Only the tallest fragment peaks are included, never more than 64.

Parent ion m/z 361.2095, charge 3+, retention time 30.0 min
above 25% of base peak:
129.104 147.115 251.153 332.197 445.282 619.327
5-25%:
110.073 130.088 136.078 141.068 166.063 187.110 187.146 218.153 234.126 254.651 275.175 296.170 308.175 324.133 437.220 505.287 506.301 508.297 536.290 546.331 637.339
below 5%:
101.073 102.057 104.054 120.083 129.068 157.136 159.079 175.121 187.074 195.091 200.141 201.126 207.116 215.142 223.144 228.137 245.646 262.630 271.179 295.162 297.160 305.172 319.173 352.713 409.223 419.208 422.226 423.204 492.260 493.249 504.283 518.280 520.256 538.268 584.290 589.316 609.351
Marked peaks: y1 at 147.115, y2 at 218.153, y3 at 275.175, y4 at 332.197, y5 at 445.282, y5^2+ at 223.144, y6 at 546.331, b2 at 251.153, b3 at 308.175, b4 at 437.220, b5 at 536.290, b6 at 637.339, b6^2+ at 319.173, y1-H2O at 129.104, y1-NH3 at 130.088, y2-H2O at 200.141, y2-NH3 at 201.126, b4-H2O at 419.208, b5-H2O at 518.280, b6-H2O at 619.327, a4 at 409.223, a5 at 508.297, internal GA-CO at 101.073, internal GA at 129.068, internal GE-CO at 159.079, internal GE at 187.074, internal TI-CO at 187.146, internal HG at 195.091, internal TI at 215.142, internal IGG at 228.137, internal HGE at 324.133, internal HGEV at 423.204, imm. E at 102.057, imm. H at 110.073
Best hit: LHGEVTIGGAK
Reliability: 99%
Alternative assignments: none in contention
Formula: C47H80N14O15
Monoisotopic mass: 1080.5928 Da
Mass error: +12.8 ppm
Backbone bonds with an ion: 9 of 10
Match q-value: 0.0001
Observed mass: 1080.607 Da
Residues the ladder does not order: L1-H2

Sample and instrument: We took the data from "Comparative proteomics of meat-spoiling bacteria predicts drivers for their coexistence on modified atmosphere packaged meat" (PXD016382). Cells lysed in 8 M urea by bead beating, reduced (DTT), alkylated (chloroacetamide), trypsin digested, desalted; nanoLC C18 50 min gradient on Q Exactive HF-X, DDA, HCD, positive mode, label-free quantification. Experimental condition: material: bacterial cells; medium: meat simulation medium; time: exponential growth phase. Cleaved with trypsin. Spectra from Q Exactive HF-X, fragmentation method HCD.